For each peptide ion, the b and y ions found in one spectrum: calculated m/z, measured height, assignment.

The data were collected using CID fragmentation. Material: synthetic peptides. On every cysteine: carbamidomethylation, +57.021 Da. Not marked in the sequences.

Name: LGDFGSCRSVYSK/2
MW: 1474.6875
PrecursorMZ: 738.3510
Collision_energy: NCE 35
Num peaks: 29
234.145 6 y2
286.140 4 b3
370.208 1 y6^2+
397.208 14 y3
433.208 2 b4
447.200 1 b8^2+
450.224 1 y7^2+
490.230 1 b5
496.277 3 y4
522.251 6 y9^2+
540.251 3 b10^2+
577.262 2 b6
583.309 3 y5
595.785 100 y10^2+
621.782 2 b11^2+
653.298 14 y11^2+
665.298 4 b12^2+
681.809 13 y12^2+
893.393 4 b8
899.440 6 y7
980.425 3 b9
986.472 6 y8
1043.494 12 y9
1079.494 25 b10
1190.562 2 y10
1242.557 21 b11
1305.589 1 y11
1329.589 11 b12
1362.611 1 y12

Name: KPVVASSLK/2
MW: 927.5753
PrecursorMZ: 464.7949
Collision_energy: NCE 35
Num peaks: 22
147.113 6 y1
226.155 12 b2
248.168 1 b5^2+
253.153 1 y5^2+
260.197 8 y2
291.684 1 b6^2+
325.223 4 b3
335.200 1 b7^2+
347.229 4 y3
352.221 8 y7^2+
391.742 4 b8^2+
400.747 56 y8^2+
424.292 6 b4
434.261 13 y4
495.329 3 b5
505.298 10 y5
582.361 3 b6
604.366 27 y6
669.393 7 b7
703.435 22 y7
782.477 25 b8
800.488 100 y8

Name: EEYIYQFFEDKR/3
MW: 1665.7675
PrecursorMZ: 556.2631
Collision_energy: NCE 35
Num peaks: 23
175.119 2 y1
209.624 1 y3^2+
259.092 1 b2
274.145 1 y4^2+
303.214 3 y2
347.680 2 y5^2+
418.241 2 y3
421.214 10 y6^2+
422.156 1 b3
485.243 18 y7^2+
535.240 11 b4
547.283 45 y4
566.775 100 y8^2+
623.317 15 y9^2+
694.352 1 y5
698.303 2 b5
704.848 20 y10^2+
746.835 2 b11^2+
769.370 3 y11^2+
826.362 1 b6
841.420 2 y6
973.430 1 b7
1364.568 1 b10

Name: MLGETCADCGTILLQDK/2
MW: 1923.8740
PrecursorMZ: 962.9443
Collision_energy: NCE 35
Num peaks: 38
262.140 1 y2
302.153 3 b3
390.198 29 y3
431.196 6 b4
444.263 1 y8^2+
503.282 59 y4
524.279 1 y9^2+
532.244 7 b5
581.792 1 y10^2+
616.366 100 y5
617.311 24 y11^2+
692.274 7 b6
697.326 6 y12^2+
729.451 30 y6
747.850 13 y13^2+
763.311 12 b7
812.371 5 y14^2+
830.498 15 y7
840.882 52 y15^2+
878.338 32 b8
887.520 50 y8
897.424 15 y16^2+
1038.369 12 b9
1047.550 69 y9
1095.390 4 b10
1162.577 76 y10
1196.438 11 b11
1233.614 62 y11
1309.522 35 b12
1393.645 69 y12
1422.606 37 b13
1494.693 57 y13
1535.690 28 b14
1623.735 3 y14
1663.749 20 b15
1680.757 9 y15
1778.776 6 b16
1793.841 1 y16

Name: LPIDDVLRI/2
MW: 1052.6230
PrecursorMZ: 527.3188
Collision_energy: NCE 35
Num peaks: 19
211.144 7 b2
288.203 3 y2
308.195 1 y5^2+
324.228 2 b3
365.708 1 y6^2+
401.287 5 y3
422.250 2 y7^2+
439.255 4 b4
461.771 18 b8^2+
470.777 100 y8^2+
500.355 5 y4
554.282 3 b5
615.382 8 y5
653.350 2 b6
730.409 22 y6
766.435 1 b7
843.493 19 y7
922.536 1 b8
940.546 5 y8

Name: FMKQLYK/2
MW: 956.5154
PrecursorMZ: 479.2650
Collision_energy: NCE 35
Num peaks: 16
147.113 6 y1
268.138 1 b4^2+
276.163 1 y4^2+
279.116 10 b2
310.176 13 y2
340.211 9 y5^2+
405.731 17 y6^2+
406.212 4 b6^2+
407.211 2 b3
423.260 6 y3
535.270 6 b4
551.319 19 y4
648.354 13 b5
679.414 100 y5
810.454 14 y6
811.417 26 b6

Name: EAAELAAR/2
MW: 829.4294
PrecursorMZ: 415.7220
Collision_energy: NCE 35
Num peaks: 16
175.119 21 y1
201.087 49 b2
246.156 64 y2
272.124 6 b3
280.164 3 y5^2+
315.682 24 y6^2+
317.193 99 y3
351.201 4 y7^2+
401.167 11 b4
430.277 100 y4
514.251 9 b5
559.320 21 y5
585.288 5 b6
630.357 29 y6
656.325 4 b7
701.394 2 y7